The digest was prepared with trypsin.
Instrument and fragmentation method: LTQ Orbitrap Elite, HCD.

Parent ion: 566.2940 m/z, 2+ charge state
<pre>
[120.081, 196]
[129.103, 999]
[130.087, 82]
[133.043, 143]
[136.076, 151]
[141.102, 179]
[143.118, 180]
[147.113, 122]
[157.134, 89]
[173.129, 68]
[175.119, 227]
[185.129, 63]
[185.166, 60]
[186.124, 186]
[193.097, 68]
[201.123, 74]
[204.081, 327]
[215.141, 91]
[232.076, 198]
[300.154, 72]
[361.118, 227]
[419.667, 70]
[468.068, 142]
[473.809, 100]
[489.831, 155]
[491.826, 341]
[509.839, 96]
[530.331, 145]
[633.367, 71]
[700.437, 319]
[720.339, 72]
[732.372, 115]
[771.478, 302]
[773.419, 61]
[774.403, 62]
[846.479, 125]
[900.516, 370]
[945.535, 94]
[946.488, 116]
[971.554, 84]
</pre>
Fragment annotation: y1 = 175.119, y4 = 530.331, y6 = 700.437, y7 = 771.478, y8 = 900.516, y9 = 971.554, b2 = 232.076, b3 = 361.118, a1 = 133.043, a2 = 204.081
Sequences that fit:
- C[+57.0215]AEAGIIIER: 0.99
Chemical formula: C47H82N14O16S
Share of listed intensity explained: 35%
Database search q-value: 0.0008